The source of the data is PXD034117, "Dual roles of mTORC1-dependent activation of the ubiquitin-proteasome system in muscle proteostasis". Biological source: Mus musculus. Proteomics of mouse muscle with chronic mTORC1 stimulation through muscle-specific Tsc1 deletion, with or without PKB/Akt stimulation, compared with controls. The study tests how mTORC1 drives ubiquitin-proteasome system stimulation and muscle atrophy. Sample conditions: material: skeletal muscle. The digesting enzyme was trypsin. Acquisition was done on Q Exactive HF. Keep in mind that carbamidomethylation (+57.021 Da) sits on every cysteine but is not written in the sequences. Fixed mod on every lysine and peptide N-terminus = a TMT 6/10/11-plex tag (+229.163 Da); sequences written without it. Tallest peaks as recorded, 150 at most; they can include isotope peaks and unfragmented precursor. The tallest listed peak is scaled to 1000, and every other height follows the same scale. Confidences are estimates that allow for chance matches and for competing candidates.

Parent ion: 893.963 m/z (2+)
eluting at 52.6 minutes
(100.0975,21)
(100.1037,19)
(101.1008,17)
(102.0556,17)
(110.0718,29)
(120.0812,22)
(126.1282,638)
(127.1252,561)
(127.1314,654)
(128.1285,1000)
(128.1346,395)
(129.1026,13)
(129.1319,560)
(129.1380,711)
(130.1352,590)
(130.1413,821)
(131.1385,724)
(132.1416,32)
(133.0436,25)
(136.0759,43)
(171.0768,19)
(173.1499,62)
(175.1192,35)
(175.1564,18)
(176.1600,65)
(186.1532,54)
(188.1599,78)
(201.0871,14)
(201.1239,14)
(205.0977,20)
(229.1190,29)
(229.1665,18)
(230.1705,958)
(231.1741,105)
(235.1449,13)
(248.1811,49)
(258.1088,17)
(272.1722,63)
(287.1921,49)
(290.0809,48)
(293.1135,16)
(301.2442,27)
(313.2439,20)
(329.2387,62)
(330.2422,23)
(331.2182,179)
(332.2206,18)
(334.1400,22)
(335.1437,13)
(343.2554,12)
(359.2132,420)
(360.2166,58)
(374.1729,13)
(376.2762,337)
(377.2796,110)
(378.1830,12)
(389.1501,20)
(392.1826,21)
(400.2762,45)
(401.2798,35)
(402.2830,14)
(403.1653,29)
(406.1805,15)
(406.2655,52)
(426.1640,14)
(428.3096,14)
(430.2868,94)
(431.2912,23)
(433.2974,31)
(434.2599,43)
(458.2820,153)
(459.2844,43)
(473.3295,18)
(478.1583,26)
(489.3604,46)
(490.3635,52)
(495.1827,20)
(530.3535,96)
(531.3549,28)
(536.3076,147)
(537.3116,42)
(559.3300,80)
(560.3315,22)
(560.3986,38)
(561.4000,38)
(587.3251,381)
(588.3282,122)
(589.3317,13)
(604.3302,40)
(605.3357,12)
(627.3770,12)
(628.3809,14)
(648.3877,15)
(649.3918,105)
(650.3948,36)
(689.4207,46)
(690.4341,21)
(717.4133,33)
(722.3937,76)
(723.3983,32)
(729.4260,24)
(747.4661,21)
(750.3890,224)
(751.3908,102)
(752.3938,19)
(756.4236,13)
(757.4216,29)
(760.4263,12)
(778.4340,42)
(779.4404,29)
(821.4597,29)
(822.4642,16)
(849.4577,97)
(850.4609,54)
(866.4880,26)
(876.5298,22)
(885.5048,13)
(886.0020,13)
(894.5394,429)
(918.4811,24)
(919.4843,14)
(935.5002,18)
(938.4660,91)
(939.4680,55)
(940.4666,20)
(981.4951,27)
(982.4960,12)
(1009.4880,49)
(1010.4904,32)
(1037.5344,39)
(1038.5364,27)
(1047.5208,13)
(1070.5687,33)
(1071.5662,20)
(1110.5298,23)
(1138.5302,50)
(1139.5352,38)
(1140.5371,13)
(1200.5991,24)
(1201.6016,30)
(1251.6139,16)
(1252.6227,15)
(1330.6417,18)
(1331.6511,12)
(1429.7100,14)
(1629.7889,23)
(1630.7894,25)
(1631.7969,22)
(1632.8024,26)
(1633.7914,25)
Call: EVEYVCELCK
Posterior probability: 99%
Share of listed intensity explained: 82%; Bond coverage: 9 of 9; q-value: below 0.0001; Organism: Mus musculus; Precursor neutral mass: 1785.911 Da; Residues whose order the peaks leave open: none
Identified fragments: imm E at 102.0556, reporter at 126.1282, reporter at 127.1252, reporter at 127.1314, reporter at 128.1285, reporter at 128.1346, reporter at 129.1319, reporter at 129.1380, reporter at 130.1352, reporter at 130.1413, reporter at 131.1385, reporter isotope at 132.1416, imm C(cam) at 133.0436, imm Y at 136.0759, internal-VE-28 at 201.1239, internal-VE at 229.1190, intact tag at 230.1705, intact tag isotope at 231.1741, internal-CE at 290.0809, internal-EY at 293.1135, a1 at 331.2182, a1 isotope at 332.2206, b1 at 359.2132, b1 isotope at 360.2166, internal-VEY-18 at 374.1729, y1 at 376.2762, y1 isotope at 377.2796, internal-VCE at 389.1501, internal-VEY at 392.1826, internal-CEL at 403.1653, a2 at 430.2868, a2 isotope at 431.2912, b2 at 458.2820, b2 isotope at 459.2844, y2 at 536.3076, y2 isotope at 537.3116, a3 at 559.3300, a3 isotope at 560.3315, b3 at 587.3251, b3 isotope at 588.3282, b3 2nd isotope at 589.3317, y3 at 649.3918, y3 isotope at 650.3948, a4 at 722.3937, a4 isotope at 723.3983, b4 at 750.3890, b4 isotope at 751.3908, b4 2nd isotope at 752.3938, y4-18 at 760.4263, y4 at 778.4340, y4 isotope at 779.4404, a5 at 821.4597, a5 isotope at 822.4642, b5 at 849.4577, b5 isotope at 850.4609, y5 at 938.4660, y5 isotope at 939.4680, y5 2nd isotope at 940.4666, a6 at 981.4951, a6 isotope at 982.4960, b6 at 1009.4880, b6 isotope at 1010.4904, y6 at 1037.5344, y6 isotope at 1038.5364, a7 at 1110.5298, b7 at 1138.5302, b7 isotope at 1139.5352, b7 2nd isotope at 1140.5371, y7 at 1200.5991, y7 isotope at 1201.6016, b8 at 1251.6139, b8 isotope at 1252.6227